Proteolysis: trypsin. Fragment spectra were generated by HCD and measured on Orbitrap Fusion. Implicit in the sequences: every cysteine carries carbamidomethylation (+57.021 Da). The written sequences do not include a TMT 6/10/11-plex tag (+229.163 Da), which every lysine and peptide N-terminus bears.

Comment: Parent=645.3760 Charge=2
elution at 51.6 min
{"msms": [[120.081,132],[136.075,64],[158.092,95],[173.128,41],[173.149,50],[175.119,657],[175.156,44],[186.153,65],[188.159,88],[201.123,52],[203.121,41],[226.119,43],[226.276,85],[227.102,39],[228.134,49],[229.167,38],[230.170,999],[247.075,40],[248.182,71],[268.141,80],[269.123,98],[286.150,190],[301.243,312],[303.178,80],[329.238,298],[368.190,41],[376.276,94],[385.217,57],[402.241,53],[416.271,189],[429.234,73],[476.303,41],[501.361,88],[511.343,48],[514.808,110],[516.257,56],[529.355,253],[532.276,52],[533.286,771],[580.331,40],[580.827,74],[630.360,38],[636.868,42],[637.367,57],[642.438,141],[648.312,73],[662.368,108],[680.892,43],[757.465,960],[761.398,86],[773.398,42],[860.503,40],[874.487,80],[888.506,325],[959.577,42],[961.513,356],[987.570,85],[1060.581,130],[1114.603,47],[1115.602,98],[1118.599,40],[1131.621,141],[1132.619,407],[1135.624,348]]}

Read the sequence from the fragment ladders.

Precursor m/z = 645.3760, charge = 2+, neutral mass = 1288.737 Da.

y ladder from the C-terminus, baseline water + proton = 19.018:
y1 175.119: +156.101 = R
y2 303.178: +128.059 = Q
y3 402.241: +99.063 = V
y4 533.286: +131.045 = M
y5 648.312: +115.026 = D
y6 761.398: +113.086 = L/I
y7 874.487: +113.089 = L/I
y8 961.513: +87.026 = S
Remaining mass between the last y ion and MH+: 328.23 = V with the terminal +229.16

b ladder (N-terminus first), start = proton (1.007):
b1 329.238: +328.231 = V with the terminal +229.16
b2 416.271: +87.033 = S
b3 529.355: +113.084 = L/I
b4 642.438: +113.083 = L/I
b5 757.465: +115.027 = D
b6 888.506: +131.041 = M
b7 987.570: +99.064 = V
Between the last b ion and the whole peptide (MH+ - H2O): 284.16 = a gap consistent with Q + R

The peptide VSLIDMVQR is the match, with a theoretical mass of 1288.738 Da. The mass differences alone cannot distinguish L from I.

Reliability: very strong
Fragment ions: 158.092: y1-NH3; 173.128: internal-SL-CO; 175.119: y1; 201.123: internal-SL; 228.134: internal-VQ; 230.170: intact tag; 247.075: internal-DM; 286.150: y2-NH3; 301.243: a1; 303.178: y2; 329.238: b1; 385.217: y3-NH3; 402.241: y3; 416.271: b2; 429.234: y7-NH3^2+; 501.361: a3; 511.343: b3-H2O; 516.257: y4-NH3; 529.355: b3; 533.286: y4; 636.868: precursor-NH3^2+; 637.367: precursor-NH3^2+ isotope; 642.438: b4; 648.312: y5; 757.465: b5; 761.398: y6; 874.487: y7; 888.506: b6; 959.577: a7; 961.513: y8; 987.570: b7